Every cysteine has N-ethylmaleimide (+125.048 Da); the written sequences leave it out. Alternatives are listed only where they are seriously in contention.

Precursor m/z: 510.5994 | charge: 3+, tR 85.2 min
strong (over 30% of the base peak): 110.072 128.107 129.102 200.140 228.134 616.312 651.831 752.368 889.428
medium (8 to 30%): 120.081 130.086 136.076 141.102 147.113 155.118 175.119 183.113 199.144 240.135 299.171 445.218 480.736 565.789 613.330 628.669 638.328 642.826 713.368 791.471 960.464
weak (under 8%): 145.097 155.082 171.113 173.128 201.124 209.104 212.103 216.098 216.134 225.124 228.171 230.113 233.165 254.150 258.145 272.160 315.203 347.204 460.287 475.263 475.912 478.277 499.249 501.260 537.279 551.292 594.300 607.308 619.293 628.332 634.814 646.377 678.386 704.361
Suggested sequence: NLATGLAHNYQTAR
Confidence: confident, 99%
Mods: none
Molecular formula: C65H104N22O21
Theoretical neutral mass: 1528.7746 Da
Backbone bonds with an ion: 12 of 13
Protein match: Telomere-associated protein RIF1 (Rif1, Q9XZ34)
Precursor neutral mass: 1528.776 Da
Stretches of unproven order: N1-L2
Fragment annotation: y1 (175.12) | y3 (347.20) | y4 (475.26) | y5 (638.33) | y6 (752.37) | y7 (889.43) | y7 2+ (445.22) | y8 (960.46) | y8 2+ (480.74) | y9 2+ (537.28) | y10 2+ (565.79) | y11 2+ (616.31) | y12 2+ (651.83) | b2 (228.13) | b3 (299.17) | b12 2+ (642.83) | y11-H2O 2+ (607.31) | a2 (200.14) | internal-GL (171.11) | internal-AH (209.10) | internal-QT-H2O (212.10) | internal-QT (230.11) | internal-TGL-H2O (254.15) | internal-TGL (272.16) | imm. H (110.07) | imm. Y (136.08)

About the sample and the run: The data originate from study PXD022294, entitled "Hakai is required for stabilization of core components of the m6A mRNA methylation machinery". This sample is of Drosophila melanogaster origin. Sample conditions: strain: S2R+; material: cells; genotype: control knockdown (lacZ dsRNA). Cleavage enzyme: trypsin. Spectra from Q Exactive Plus, fragmentation method HCD.